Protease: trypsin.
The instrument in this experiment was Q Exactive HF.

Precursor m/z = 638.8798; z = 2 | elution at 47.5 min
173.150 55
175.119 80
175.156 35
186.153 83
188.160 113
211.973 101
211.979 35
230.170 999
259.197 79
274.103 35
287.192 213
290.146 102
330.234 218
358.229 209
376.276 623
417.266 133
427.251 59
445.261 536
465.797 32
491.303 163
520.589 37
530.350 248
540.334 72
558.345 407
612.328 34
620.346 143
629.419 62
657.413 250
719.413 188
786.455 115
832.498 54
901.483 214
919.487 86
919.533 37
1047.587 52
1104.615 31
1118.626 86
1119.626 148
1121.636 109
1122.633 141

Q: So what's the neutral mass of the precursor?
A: That works out to 1275.745 Da: (m/z − 1.00728) × 2.

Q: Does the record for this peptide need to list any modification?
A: Yes. Reportable: a TMT 6/10/11-plex tag on the N-terminus and a TMT 6/10/11-plex tag on K8.

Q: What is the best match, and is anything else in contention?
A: (+229.16)-GASIVEDK(+229.16) - near certain, 99%

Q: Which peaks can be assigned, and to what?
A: 376.276: y1; 491.303: y2; 620.346: y3; 719.413: y4; 832.498: y5; 919.533: y6; 287.192: b1; 358.229: b2; 445.261: b3; 558.345: b4; 657.413: b5; 786.455: b6; 901.483: b7; 427.251: b3-H2O; 540.334: b4-H2O; 259.197: a1; 330.234: a2; 417.266: a3; 530.350: a4; 629.419: a5; 230.170: cleaved tag